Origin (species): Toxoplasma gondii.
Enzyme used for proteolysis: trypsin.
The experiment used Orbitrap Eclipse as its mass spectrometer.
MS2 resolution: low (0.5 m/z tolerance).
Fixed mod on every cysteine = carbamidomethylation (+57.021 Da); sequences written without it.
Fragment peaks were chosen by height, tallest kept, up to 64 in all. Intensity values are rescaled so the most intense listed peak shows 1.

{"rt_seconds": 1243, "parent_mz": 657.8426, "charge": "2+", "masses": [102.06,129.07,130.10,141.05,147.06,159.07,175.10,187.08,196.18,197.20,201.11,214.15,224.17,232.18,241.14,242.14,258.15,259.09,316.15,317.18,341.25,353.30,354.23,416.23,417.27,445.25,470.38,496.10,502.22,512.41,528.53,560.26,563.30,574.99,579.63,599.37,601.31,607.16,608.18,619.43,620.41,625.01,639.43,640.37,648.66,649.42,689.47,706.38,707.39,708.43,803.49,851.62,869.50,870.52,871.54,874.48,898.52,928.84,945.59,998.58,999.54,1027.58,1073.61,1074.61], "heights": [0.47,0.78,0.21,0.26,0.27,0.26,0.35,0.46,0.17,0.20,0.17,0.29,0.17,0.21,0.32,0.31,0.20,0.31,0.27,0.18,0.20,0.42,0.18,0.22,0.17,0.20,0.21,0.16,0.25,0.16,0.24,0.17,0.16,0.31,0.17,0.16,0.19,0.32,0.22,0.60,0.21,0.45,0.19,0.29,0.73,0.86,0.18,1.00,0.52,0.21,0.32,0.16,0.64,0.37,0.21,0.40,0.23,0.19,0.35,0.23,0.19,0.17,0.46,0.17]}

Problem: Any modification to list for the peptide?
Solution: No modifications to list.

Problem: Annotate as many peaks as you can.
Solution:
y1 +R: 175.10
y5: 560.26
y6 +E: 689.47
y7 +N: 803.49
y8 +A: 874.48
y9 +A: 945.59
y10 +Q: 1073.61
b5: 512.41
b2-H2O: 224.17
b3-NH3: 353.30
a2: 214.15
p-H2O²⁺: 648.66
y10 iso1: 1074.61

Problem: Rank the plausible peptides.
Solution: QLQAANEQLGSR [almost certain]

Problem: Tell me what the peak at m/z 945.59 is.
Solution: The peak at m/z 945.59 belongs to y9, i.e. the last 9 residues (AANEQLGSR), charge 1+.